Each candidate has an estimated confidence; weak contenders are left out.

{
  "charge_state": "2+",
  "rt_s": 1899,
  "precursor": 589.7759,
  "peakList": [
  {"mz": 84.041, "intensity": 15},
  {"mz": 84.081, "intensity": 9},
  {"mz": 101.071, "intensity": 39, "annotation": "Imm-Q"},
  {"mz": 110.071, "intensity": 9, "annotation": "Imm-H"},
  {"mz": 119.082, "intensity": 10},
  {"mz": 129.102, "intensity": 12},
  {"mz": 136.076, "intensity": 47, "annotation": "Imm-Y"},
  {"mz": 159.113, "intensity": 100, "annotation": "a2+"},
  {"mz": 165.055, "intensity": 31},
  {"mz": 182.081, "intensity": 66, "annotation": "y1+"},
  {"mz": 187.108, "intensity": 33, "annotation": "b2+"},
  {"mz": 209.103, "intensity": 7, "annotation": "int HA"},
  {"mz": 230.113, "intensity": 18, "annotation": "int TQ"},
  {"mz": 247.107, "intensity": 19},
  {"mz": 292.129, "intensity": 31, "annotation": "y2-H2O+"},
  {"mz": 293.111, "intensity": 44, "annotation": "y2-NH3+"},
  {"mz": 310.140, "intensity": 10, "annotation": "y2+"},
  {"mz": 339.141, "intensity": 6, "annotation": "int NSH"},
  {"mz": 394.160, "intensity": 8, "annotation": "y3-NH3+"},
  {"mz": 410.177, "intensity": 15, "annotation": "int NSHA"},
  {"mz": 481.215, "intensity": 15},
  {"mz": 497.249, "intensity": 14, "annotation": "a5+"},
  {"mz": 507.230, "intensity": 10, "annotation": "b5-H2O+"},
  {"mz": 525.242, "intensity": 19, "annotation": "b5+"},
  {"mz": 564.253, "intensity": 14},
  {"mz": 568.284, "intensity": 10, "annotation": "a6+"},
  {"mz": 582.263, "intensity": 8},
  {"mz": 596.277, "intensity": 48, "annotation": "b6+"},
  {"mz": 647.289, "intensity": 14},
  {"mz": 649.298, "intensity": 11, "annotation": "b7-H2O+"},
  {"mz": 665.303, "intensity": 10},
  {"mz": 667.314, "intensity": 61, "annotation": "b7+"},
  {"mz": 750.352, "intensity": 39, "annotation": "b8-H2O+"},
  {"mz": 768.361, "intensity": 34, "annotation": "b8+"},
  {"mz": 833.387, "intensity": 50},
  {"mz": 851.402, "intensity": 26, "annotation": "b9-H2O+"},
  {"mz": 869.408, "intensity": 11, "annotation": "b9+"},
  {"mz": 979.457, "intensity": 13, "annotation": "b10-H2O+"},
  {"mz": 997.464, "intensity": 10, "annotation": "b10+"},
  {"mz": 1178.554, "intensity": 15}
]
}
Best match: SVNSHAATTQY
Conf.: near certain
Formula: C49H75N15O19
Cleavages seen: 7 of 10
From protein: Bone morphogenetic protein receptor type-2 (BMPR2, Q13873)
Location: 815-825

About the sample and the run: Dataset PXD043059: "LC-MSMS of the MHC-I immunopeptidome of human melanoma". Biological source: Homo sapiens. Sample details: extract: MHC class I immunoprecipitated peptides. The workflow contained no protease digestion step. For these measurements the instrument was orbitrap.